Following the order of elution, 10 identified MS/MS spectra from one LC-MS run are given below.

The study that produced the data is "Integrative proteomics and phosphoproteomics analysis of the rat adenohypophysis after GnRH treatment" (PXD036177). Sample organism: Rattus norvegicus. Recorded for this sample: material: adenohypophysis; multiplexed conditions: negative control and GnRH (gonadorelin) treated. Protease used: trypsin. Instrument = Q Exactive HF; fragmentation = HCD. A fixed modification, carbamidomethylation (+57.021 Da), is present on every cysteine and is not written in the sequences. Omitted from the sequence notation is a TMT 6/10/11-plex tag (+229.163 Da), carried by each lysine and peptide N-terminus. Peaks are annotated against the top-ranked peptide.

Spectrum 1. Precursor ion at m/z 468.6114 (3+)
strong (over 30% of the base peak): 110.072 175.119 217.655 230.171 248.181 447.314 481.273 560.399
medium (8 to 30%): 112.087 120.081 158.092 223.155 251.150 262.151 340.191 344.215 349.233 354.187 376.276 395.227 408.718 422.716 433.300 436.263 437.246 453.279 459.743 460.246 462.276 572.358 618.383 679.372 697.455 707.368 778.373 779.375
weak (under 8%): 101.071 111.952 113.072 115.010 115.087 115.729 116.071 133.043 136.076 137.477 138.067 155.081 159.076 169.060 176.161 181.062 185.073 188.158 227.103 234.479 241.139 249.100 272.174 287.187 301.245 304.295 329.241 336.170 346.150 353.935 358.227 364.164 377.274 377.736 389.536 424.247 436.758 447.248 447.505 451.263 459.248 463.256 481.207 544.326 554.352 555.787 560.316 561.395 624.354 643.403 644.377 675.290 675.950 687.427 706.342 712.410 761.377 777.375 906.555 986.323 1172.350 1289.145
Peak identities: [(110.072, "H immonium"), (223.155, "internal HL-CO"), (227.103, "internal PE"), (230.171, "whole tag"), (241.139, "b2 2+"), (251.150, "internal HL"), (344.215, "b1"), (346.150, "internal HPE-H2O"), (349.233, "y4 2+"), (354.187, "b4 2+"), (364.164, "internal HPE"), (376.276, "y1"), (422.716, "b5 2+"), (447.314, "y2"), (453.279, "a2"), (462.276, "y6 2+"), (463.256, "b2-H2O"), (481.273, "b2"), (560.316, "b3-H2O"), (560.399, "y3"), (679.372, "a4"), (697.455, "y4"), (707.368, "b4")]
Top candidate: NHPEHLAK
ID confidence: confident, 99%
Alternatives: -
Calculated mass: 1402.8087 Da; Error: +2.6 ppm; From protein: Zinc finger protein X-linked (Zfx, A0A096MJI1); Order taken from the database: P3-E4

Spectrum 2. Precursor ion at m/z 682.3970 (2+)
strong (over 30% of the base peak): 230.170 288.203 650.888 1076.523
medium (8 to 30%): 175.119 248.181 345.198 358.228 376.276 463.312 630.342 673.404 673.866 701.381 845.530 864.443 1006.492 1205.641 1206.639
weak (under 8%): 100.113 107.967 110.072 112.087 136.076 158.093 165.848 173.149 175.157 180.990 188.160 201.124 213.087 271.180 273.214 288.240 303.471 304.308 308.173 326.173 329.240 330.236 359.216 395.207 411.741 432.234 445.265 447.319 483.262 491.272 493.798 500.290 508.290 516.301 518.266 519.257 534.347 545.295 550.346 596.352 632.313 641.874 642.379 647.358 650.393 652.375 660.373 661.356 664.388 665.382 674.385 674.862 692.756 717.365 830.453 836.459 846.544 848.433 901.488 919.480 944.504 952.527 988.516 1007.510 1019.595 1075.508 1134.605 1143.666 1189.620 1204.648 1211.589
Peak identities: [(230.170, "whole tag"), (345.198, "b1"), (376.276, "y1"), (432.234, "b2"), (463.312, "y2"), (491.272, "a3"), (519.257, "b3"), (534.347, "y3"), (717.365, "b5"), (830.453, "b6"), (845.530, "y6"), (901.488, "b7"), (988.516, "b8"), (1019.595, "y8")]
Top candidate: DSSPTLASK
ID confidence: probable, 90%
Alternatives: -
Calculated mass: 1362.7760 Da; Error: +2.5 ppm; Order taken from the database: P4-T5

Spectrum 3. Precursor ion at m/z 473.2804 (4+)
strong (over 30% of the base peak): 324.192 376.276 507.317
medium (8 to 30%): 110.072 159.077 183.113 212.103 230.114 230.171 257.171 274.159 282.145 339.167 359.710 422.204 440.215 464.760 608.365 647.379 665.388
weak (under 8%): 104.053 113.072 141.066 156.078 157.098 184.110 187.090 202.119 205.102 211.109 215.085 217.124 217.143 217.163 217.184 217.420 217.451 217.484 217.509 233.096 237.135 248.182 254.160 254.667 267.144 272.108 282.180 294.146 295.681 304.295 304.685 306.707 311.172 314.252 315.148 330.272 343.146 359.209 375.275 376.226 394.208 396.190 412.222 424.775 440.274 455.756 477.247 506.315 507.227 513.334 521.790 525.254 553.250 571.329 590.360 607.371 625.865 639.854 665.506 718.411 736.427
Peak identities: [(110.072, "H immonium"), (230.171, "whole tag"), (257.171, "y2 2+"), (306.707, "y3 2+"), (376.276, "y1"), (513.334, "y2"), (521.790, "b7 2+"), (571.329, "b8 2+"), (639.854, "b9 2+")]
Top candidate: LLGEREDVHVHK
ID confidence: probable, 90%
Alternatives: -
Calculated mass: 1889.0889 Da; Error: +1.9 ppm; From protein: Peptidylglycine alpha-amidating monooxygenase (Pam, P14925); Order taken from the database: L1-D7

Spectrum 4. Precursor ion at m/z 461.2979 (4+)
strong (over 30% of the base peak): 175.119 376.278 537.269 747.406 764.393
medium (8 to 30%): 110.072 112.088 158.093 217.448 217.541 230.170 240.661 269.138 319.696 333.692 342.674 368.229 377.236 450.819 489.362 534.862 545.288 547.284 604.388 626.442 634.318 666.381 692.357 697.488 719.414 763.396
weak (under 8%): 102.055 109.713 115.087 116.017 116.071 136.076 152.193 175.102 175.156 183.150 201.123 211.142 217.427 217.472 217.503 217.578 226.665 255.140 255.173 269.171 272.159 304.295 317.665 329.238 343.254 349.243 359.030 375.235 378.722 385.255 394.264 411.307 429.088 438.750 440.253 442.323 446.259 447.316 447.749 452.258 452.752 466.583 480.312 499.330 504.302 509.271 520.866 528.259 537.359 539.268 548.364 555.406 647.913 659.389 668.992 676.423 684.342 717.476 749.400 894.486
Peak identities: [(102.055, "E immonium"), (230.170, "whole tag"), (329.238, "b1"), (376.278, "y1"), (447.316, "y2"), (450.819, "b4 2+"), (534.862, "b6 2+"), (548.364, "y3"), (647.913, "b8 2+"), (659.389, "y4-H2O")]
Top candidate: VTIKPAPETAK
ID confidence: probable, 90%
Alternatives: -
Calculated mass: 1841.1595 Da; Error: +1.6 ppm; From protein: Complement C3 (C3, P01026); Order taken from the database: T2-K4, P5-A6, P7-E8

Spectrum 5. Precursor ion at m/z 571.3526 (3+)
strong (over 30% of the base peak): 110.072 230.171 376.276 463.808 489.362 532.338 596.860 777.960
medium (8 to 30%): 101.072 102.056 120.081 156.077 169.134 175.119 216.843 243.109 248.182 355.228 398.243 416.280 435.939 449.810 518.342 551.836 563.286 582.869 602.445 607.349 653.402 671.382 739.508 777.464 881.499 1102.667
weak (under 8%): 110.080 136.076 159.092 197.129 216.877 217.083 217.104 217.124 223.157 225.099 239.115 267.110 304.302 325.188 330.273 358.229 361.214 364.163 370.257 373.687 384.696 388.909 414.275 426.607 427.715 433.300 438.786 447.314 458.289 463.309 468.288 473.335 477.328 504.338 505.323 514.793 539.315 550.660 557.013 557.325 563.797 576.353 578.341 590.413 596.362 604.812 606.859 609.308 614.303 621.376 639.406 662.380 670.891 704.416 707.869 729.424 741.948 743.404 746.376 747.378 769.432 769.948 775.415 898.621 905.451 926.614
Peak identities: [(136.076, "Y immonium"), (230.171, "whole tag"), (361.214, "b1"), (376.276, "y1"), (416.280, "b3 2+"), (463.309, "y2"), (596.860, "b6 2+"), (621.376, "y4"), (881.499, "y6")]
Top candidate: MLKPYTGSK
ID confidence: probable, 90%
Alternatives: -
Calculated mass: 1711.0311 Da; Error: +2.8 ppm; From protein: DNA mismatch repair protein (Msh6, D4A0U9); Order taken from the database: L2-K3, P4-Y5

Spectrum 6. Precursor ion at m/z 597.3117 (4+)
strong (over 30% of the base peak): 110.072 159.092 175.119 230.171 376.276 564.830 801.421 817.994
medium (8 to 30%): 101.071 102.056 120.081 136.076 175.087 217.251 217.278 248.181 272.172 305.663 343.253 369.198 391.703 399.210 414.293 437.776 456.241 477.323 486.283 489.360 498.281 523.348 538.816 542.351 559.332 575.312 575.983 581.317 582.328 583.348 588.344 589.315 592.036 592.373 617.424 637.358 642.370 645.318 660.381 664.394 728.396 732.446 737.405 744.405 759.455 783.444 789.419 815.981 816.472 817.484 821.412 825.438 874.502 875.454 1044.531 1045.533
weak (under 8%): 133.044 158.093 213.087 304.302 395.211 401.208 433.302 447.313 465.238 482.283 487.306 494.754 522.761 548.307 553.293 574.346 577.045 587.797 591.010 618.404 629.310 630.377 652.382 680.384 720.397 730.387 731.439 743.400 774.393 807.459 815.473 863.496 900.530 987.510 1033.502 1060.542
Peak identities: [(102.056, "E immonium"), (133.044, "C(cam) immonium"), (230.171, "whole tag"), (343.253, "b1"), (376.276, "y1"), (477.323, "y2"), (559.332, "b3"), (637.358, "y3"), (642.370, "b4-H2O"), (660.381, "b4"), (720.397, "y4-H2O"), (759.455, "b5"), (825.438, "y5")]
Top candidate: LSETVNEGTSNSLSTCTK
ID confidence: probable, 90%
Alternatives: -
Calculated mass: 2385.2099 Da; Error: +3.3 ppm; From protein: Ankyrin repeat domain-containing protein 17 (Ankrd17, A0A8I6AAR9); Order taken from the database: S2-E3, N6-L13, S14-T15

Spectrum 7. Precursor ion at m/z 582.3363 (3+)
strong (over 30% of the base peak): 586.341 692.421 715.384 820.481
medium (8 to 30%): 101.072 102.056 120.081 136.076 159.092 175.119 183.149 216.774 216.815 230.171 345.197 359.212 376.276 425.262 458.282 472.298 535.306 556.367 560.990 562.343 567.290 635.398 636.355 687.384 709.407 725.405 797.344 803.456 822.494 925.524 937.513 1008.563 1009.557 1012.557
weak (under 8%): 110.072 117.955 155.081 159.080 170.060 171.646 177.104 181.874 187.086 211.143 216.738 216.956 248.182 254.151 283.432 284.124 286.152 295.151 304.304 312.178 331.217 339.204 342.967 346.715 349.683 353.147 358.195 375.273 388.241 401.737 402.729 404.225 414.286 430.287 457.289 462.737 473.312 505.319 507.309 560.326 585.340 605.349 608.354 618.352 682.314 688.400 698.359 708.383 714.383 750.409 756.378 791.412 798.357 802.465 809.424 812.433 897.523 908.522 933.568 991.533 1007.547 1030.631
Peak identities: [(101.072, "Q immonium"), (102.056, "E immonium"), (110.072, "H immonium"), (175.119, "y1"), (230.171, "whole tag"), (295.151, "y2-NH3"), (312.178, "y2"), (331.217, "a1"), (339.204, "internal PIQ"), (346.715, "y6 2+"), (359.212, "b1"), (425.262, "y3"), (472.298, "b2"), (586.341, "b3"), (635.398, "y5"), (687.384, "a4"), (692.421, "y6"), (698.359, "b4-NH3"), (715.384, "b4"), (803.456, "y7-NH3"), (812.433, "b5"), (820.481, "y7"), (897.523, "a6"), (925.524, "b6"), (933.568, "y8"), (1030.631, "y9")]
Top candidate: ELNEPIQGPLLHR
ID confidence: confident, 99%
Alternatives: -
Calculated mass: 1743.9835 Da; Error: +2.1 ppm; From protein: von Willebrand factor A domain-containing protein 5A (Vwa5al1, D4A1U8); Order taken from the database: P9-L10

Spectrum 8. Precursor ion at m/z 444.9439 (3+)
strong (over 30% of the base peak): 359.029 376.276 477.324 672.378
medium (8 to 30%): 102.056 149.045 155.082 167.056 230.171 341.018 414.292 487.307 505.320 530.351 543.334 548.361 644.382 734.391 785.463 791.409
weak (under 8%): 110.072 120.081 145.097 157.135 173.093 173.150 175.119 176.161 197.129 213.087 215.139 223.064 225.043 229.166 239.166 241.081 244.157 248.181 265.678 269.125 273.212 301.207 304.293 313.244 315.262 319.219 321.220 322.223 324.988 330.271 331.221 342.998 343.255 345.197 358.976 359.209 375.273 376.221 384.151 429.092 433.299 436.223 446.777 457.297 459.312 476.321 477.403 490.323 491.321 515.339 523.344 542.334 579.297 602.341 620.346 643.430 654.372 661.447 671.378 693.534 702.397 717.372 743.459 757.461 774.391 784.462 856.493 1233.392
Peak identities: [(102.056, "E immonium"), (145.097, "internal AT-CO"), (155.082, "internal AT-H2O"), (173.093, "internal AT"), (230.171, "whole tag"), (239.166, "y2 2+"), (265.678, "y3-H2O 2+"), (273.212, "a1"), (301.207, "b1"), (322.223, "y4-H2O 2+"), (376.276, "y1"), (414.292, "b2"), (459.312, "y2-H2O"), (477.324, "y2"), (515.339, "a3"), (530.351, "y3-H2O"), (543.334, "b3"), (548.361, "y3"), (643.430, "y4-H2O"), (644.382, "a4"), (654.372, "b4-H2O"), (661.447, "y4"), (672.378, "b4"), (785.463, "b5"), (856.493, "b6")]
Top candidate: ALEELATK
ID confidence: confident, 99%
Alternatives: -
Calculated mass: 1331.8066 Da; Error: +2.4 ppm; From protein: Tubulin polymerization-promoting protein family member 3 (Tppp3, Q5PPN5); Order taken from the database: none

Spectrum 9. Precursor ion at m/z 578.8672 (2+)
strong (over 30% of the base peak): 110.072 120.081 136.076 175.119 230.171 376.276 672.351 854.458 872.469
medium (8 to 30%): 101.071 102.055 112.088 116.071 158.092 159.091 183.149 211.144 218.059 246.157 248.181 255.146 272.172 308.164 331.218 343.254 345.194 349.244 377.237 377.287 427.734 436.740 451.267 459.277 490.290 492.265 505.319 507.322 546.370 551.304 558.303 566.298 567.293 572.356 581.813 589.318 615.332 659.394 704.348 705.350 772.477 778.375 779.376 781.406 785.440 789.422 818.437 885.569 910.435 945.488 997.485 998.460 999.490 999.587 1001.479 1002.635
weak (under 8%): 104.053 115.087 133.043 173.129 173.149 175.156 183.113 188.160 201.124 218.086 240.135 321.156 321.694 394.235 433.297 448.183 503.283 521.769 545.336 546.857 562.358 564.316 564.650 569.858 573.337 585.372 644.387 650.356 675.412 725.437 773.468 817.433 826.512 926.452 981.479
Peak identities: [(101.071, "Q immonium"), (112.088, "R-NH3 immonium"), (158.092, "y1-NH3"), (175.119, "y1"), (230.171, "whole tag"), (255.146, "y2-NH3"), (272.172, "y2"), (331.218, "b1"), (459.277, "b2"), (569.858, "parent-H2O 2+"), (572.356, "b3"), (585.372, "y5"), (659.394, "b4"), (772.477, "b5"), (826.512, "y7"), (885.569, "b6")]
Top candidate: TQLSLLPR
ID confidence: confident, 99%
Alternatives: -
Calculated mass: 1155.7178 Da; Error: +1.7 ppm; From protein: Spliceosome associated factor 3, U4/U6 recycling protein (Sart3, D3ZAS8); Order taken from the database: none
Apparently also in the isolation window: FPDDLYR/2 at m/z 577.81, with y3 451.267, y4 566.298, b3 589.318, b4 704.348, y6 778.375, b5 817.433

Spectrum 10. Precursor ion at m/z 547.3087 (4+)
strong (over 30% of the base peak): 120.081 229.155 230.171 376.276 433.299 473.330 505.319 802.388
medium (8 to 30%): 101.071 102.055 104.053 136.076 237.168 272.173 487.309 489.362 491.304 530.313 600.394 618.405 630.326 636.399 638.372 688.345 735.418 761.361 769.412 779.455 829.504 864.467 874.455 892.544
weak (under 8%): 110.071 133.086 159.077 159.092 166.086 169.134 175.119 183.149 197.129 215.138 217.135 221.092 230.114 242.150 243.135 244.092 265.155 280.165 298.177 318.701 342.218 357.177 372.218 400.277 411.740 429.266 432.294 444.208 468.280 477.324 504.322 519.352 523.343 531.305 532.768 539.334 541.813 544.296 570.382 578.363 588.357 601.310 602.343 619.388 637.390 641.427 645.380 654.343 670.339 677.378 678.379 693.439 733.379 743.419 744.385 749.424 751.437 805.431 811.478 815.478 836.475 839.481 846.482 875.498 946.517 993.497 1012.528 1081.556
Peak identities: [(101.071, "Q immonium"), (102.055, "E immonium"), (230.171, "whole tag"), (280.165, "internal PLS-H2O"), (298.177, "internal PLS"), (357.177, "internal LQD"), (376.276, "y1"), (429.266, "b2"), (444.208, "internal SLQD"), (487.309, "y2-H2O"), (505.319, "y2"), (544.296, "b3"), (600.394, "y3-H2O"), (601.310, "b4"), (618.405, "y3"), (654.343, "internal PLSLQD"), (670.339, "b5-H2O"), (688.345, "b5"), (802.388, "b6"), (1012.528, "b8"), (1081.556, "b9-H2O")]
Top candidate: AQDGSNPLSLQDLIEK
ID confidence: confident, 99%
Alternatives: -
Calculated mass: 2185.1996 Da; Error: +2.8 ppm; From protein: Protein transport protein Sec31A (Sec31a, Q9Z2Q1); Order taken from the database: A1-Q2, P7-L8, S9-L13